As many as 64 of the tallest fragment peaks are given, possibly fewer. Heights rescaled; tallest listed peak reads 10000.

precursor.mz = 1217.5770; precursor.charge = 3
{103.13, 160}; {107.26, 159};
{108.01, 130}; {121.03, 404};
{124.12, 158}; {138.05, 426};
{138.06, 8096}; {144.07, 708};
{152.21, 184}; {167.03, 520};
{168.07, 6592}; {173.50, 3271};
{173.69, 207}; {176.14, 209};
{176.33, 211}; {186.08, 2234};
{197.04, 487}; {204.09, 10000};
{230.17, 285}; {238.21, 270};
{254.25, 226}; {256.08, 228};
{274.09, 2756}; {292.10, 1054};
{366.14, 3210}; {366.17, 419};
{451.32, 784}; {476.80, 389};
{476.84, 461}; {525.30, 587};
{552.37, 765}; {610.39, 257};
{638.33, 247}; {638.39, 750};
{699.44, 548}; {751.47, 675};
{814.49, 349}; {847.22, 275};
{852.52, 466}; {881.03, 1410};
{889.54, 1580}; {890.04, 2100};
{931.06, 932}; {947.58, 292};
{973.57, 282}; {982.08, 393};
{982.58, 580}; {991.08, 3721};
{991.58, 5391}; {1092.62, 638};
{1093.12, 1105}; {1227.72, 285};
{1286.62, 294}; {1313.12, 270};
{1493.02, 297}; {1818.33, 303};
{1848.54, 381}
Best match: [TMTpro]-GYLLTLN[Glycan:HexNAc3Hex6NeuAc1]FTK[TMTpro] (confidence 90%)
Modifications: a TMTpro tag on the N-terminus, an N-glycan of composition HexNAc3Hex6NeuAc1 on N7 and a TMTpro tag on K10
Molecular formula: C143[13C]14H254N18[15N]4O74
Precursor mass error: -1.3 ppm
Explained intensity: 78%
Bond coverage: 7 of 9
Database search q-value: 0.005
Protein match: Lysosome-associated membrane glycoprotein 1 (Lamp1, P11438)
Neutral mass: 3649.709 Da
Order not fixed by the main ion series: G1-Y2, L6-N7
What each peak is:
{103.13, 160} = ?; {107.26, 159} = ?;
{108.01, 130} = ?; {121.03, 404} = ?;
{124.12, 158} = ?; {138.05, 426} = ?;
{138.06, 8096} = HexNAc fragment; {144.07, 708} = HexNAc fragment;
{152.21, 184} = ?; {167.03, 520} = ?;
{168.07, 6592} = HexNAc-2H2O; {173.50, 3271} = ?;
{173.69, 207} = ?; {176.14, 209} = ?;
{176.33, 211} = ?; {186.08, 2234} = HexNAc-H2O;
{197.04, 487} = ?; {204.09, 10000} = HexNAc;
{230.17, 285} = ?; {238.21, 270} = ?;
{254.25, 226} = ?; {256.08, 228} = ?;
{274.09, 2756} = NeuAc-H2O; {292.10, 1054} = NeuAc;
{366.14, 3210} = HexHexNAc; {366.17, 419} = ?;
{451.32, 784} = y(1); {476.80, 389} = ?;
{476.84, 461} = ?; {525.30, 587} = b(2);
{552.37, 765} = y(2); {610.39, 257} = a(3);
{638.33, 247} = ?; {638.39, 750} = b(3);
{699.44, 548} = y(3); {751.47, 675} = b(4);
{814.49, 349} = ?; {847.22, 275} = ?;
{852.52, 466} = b(5); {881.03, 1410} = ?;
{889.54, 1580} = Y0^2; {890.04, 2100} = Y0^2+i;
{931.06, 932} = ?; {947.58, 292} = ?;
{973.57, 282} = ?; {982.08, 393} = ?;
{982.58, 580} = ?; {991.08, 3721} = Y1^2;
{991.58, 5391} = Y1^2+i; {1092.62, 638} = Y2^2;
{1093.12, 1105} = Y2^2+i; {1227.72, 285} = ?;
{1286.62, 294} = ?; {1313.12, 270} = ?;
{1493.02, 297} = ?; {1818.33, 303} = ?;
{1848.54, 381} = ?

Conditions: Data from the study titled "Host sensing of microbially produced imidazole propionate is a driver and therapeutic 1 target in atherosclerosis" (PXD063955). Sample: Mus musculus. Proteins were proteolysed with trypsin. Acquisition details: instrument Orbitrap Fusion, fragmentation HCD.